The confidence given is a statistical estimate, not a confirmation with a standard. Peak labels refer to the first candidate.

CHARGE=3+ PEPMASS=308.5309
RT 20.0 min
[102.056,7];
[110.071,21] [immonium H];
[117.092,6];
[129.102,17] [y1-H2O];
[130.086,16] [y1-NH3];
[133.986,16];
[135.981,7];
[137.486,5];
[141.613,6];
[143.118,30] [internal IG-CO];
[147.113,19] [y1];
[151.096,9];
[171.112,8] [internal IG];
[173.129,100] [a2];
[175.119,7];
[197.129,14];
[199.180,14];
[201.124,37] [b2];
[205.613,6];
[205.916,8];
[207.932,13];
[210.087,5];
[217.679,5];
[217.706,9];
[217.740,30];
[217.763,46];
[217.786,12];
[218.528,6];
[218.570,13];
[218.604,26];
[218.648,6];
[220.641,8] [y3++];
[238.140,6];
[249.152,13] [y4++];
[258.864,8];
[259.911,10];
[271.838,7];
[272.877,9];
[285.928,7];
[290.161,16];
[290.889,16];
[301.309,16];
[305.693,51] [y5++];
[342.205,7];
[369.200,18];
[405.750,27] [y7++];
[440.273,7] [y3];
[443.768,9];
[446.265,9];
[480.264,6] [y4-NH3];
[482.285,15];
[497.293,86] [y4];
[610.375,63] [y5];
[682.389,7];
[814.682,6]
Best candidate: ISLIGHRK (prob. 99%)
Mods: none
Formula: C41H74N14O10
Calculated mass: 922.5712 Da
Precursor error: -0.4 ppm
Share of listed intensity explained: 54%
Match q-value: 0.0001
Neutral mass: 922.571 Da

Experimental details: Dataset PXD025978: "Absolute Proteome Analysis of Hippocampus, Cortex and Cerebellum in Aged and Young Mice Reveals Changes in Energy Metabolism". Source species: Mus musculus. Sample details: strain: C57BL/10J; extract: SDS lysate, MED FASP LysC and trypsin digest. The peptides come from proteins digested with trypsin. Run on Q Exactive HF, fragmented with HCD.